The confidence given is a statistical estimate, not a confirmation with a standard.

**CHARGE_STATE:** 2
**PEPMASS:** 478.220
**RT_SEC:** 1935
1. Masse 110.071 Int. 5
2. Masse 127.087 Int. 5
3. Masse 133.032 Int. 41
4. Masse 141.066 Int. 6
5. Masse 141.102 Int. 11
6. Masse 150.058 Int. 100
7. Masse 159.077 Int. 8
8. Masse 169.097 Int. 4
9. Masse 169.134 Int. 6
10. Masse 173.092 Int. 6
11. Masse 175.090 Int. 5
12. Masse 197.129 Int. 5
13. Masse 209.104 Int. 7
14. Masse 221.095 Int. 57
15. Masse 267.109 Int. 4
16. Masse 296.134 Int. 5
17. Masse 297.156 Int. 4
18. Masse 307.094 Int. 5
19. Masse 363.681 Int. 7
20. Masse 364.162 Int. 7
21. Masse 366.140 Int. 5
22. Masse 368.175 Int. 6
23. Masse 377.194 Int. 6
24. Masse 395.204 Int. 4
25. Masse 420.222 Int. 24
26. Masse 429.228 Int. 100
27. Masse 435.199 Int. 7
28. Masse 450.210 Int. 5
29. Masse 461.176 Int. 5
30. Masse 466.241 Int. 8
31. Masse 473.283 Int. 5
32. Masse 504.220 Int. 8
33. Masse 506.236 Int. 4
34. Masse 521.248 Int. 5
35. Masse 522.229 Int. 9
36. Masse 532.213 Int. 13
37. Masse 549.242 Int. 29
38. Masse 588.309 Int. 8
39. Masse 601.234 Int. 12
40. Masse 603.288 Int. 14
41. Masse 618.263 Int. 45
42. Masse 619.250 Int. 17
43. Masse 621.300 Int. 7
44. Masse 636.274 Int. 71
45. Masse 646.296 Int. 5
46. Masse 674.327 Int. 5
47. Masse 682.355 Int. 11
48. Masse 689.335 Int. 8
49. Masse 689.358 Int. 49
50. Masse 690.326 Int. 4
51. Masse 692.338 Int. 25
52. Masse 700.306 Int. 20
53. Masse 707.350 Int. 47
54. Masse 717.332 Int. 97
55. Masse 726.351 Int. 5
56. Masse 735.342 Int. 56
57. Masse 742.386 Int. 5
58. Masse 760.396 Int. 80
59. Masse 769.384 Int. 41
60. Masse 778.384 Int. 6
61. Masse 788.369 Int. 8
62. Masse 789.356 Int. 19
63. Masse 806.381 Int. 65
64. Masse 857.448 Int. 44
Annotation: 110.07 is H immonium, 141.07 is internal AS-H2O, 150.06 is y(1), 159.08 is internal AS, 209.10 is internal HA, 221.10 is y(2), 267.11 is internal EH, 296.13 is internal HAS, 364.16 is internal PEH, 368.18 is b(7)++, 395.20 is internal HASV, 435.20 is internal PEHA, 461.18 is b(4)-NH3, 521.25 is a(5), 522.23 is internal PEHAS, 532.21 is b(5)-NH3, 549.24 is b(5), 618.26 is b(6)-H2O, 619.25 is b(6)-NH3, 621.30 is internal PEHASV, 636.27 is b(6), 707.35 is a(7), 717.33 is b(7)-H2O, 735.34 is b(7), 778.38 is a(8), 788.37 is b(8)-H2O, 789.36 is b(8)-NH3, 806.38 is b(8)
What it could be:
* NPEHASVAM, very strong
Modified residues: none | Elemental formula: C39H62N12O14S | Calculated monoisotopic mass: 954.4229 Da | Share of listed intensity explained: 54% | Bonds covered: 4 of 8 | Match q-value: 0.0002 | Measured neutral mass: 954.425 Da
Likely interfering peptide: VPATDRNAL, 2+, precursor 478.76. Ions: 197.13 is b(2), 473.28 is y(4), 588.31 is y(5), 689.36 is y(6), 760.40 is y(7), 857.45 is y(8)

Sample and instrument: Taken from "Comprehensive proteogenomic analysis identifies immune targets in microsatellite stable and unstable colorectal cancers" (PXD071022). The sample derives from Homo sapiens. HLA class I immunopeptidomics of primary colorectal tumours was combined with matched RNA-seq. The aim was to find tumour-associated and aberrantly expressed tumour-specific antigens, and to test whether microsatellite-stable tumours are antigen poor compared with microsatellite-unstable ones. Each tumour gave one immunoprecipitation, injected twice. Sample conditions: material: primary tumor tissue (rectum); clinical group: rectum adenocarcinoma; extract: HLA class I peptides (W6/32 immunoprecipitation). Protease: none. Instrument for these spectra: Orbitrap Ascend.